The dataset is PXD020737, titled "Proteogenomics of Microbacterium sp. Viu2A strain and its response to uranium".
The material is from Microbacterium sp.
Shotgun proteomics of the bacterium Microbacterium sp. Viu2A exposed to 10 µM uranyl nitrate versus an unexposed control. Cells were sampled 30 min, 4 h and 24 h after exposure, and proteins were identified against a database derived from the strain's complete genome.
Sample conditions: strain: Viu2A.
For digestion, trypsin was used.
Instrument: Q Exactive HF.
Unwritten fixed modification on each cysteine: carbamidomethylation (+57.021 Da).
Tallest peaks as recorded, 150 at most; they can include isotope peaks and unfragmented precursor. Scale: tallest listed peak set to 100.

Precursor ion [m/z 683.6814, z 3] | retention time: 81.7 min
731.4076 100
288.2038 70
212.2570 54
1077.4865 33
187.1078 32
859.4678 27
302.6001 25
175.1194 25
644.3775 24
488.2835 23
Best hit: GMLKPEYEEIQSGVAEIR (prob. 0.90)
Mods: none
Chemical formula: C89H145N23O30S
Bond coverage: 7 of 17
Precursor neutral mass: 2048.022 Da
Interpreted peaks: 175.1194: y1, 288.2038: y2, 488.2835: y4, 644.3775: y6, 731.4076: y7, 859.4678: y8, 1077.4865: b9